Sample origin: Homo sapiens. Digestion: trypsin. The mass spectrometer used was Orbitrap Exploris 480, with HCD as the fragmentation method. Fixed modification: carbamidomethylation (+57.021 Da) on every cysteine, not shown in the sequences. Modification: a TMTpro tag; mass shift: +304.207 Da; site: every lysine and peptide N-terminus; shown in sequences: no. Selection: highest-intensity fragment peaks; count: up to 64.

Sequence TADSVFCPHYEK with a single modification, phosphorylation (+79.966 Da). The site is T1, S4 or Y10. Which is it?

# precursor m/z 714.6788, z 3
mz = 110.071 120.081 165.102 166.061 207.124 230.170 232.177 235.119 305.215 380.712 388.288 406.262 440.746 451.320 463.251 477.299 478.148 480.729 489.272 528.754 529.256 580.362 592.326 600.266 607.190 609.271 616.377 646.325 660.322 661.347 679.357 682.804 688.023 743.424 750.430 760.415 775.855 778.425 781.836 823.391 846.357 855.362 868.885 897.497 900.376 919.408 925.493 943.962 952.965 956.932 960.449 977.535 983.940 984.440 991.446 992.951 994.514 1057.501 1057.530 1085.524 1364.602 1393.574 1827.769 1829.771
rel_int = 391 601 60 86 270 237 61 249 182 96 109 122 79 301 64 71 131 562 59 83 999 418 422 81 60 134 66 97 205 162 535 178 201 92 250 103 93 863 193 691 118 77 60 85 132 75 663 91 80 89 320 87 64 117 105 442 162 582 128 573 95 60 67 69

site: Y10 | peptide: TADSVFCPHY(ph)EK. Fits Y10, not S4: y5 2+ at 529.256, b5 at 778.425 and y3 at 823.391. When tested against y5 2+ at 529.256, b5 at 778.425 and y3 at 823.391, the placement at Y10 holds and the placement at T1 does not.

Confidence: 0.99
Peaks accounted for:
y1	451.320
y2	580.362
y3	823.391
y4	960.449
y4 2+	480.729
y5	1057.501
y5 2+	529.256
y6 2+	609.271
y7	1364.602
y7 2+	682.804
y9 2+	775.855
y11 2+	868.885
b1	406.262
b2	477.299
b3	592.326
b4	679.357
b5	778.425
b6	925.493
b7	1085.524
b9 2+	660.322
b10 2+	781.836
b11 2+	846.357
y6-H2O 2+	600.266
b4-H2O	661.347
b5-H2O	760.415
a5	750.430
a6	897.497
a7	1057.530
internal-PH-CO	207.124
internal-PH	235.119
internal-PHY(ph)	478.148
internal-PHY(ph)E	607.190
immonium H	110.071
immonium F	120.081
whole tag	305.215